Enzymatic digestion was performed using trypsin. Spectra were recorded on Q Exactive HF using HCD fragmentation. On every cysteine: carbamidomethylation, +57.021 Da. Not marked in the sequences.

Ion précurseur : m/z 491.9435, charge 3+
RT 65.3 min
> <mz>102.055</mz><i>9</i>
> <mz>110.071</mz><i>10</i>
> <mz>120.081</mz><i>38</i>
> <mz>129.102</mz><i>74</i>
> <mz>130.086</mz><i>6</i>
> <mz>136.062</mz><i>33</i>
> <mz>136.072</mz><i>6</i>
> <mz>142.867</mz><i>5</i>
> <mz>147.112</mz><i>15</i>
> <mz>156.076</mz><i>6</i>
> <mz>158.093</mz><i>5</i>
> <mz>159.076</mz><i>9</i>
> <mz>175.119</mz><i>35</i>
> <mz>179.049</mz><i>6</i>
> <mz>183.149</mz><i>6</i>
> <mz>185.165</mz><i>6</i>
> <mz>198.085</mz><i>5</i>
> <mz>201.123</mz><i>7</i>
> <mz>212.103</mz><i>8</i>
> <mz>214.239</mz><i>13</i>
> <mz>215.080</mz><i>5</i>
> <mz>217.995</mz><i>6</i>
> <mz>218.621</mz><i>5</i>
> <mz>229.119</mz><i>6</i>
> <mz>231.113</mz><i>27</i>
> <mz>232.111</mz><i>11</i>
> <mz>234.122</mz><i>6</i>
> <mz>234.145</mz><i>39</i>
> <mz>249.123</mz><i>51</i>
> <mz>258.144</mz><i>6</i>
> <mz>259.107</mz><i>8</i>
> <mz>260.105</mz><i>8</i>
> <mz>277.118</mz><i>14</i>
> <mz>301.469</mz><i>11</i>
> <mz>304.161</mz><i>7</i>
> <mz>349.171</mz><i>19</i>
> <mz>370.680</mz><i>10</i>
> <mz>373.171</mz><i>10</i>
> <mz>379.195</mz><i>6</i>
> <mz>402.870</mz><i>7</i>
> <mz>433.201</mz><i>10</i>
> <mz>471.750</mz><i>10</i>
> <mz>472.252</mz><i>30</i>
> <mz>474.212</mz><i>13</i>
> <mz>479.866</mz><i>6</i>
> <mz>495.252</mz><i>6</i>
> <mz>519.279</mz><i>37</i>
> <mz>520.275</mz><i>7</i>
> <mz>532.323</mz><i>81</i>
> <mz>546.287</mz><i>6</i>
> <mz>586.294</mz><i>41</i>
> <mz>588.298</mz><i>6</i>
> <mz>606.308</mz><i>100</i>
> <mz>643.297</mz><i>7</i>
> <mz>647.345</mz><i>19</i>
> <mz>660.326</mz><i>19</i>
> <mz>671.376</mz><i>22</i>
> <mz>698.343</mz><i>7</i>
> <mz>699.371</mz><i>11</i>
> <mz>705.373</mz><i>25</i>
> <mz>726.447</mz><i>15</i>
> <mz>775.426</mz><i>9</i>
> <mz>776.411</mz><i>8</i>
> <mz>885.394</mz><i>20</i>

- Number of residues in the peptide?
  12 residues in total.

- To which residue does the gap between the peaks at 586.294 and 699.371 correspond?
  The spacing of 113.077 matches leucine or isoleucine (L/I), whose residue mass is 113.084.

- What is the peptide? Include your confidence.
  RTVDNIKDPLFR
Confidence: 99%

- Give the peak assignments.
  immonium F	120.081
y1-NH3	158.093
y1	175.119
b8++	471.750
b4	472.252
b9++	520.275
y4	532.323
b5	586.294
y5	647.345
a6	671.376
b6	699.371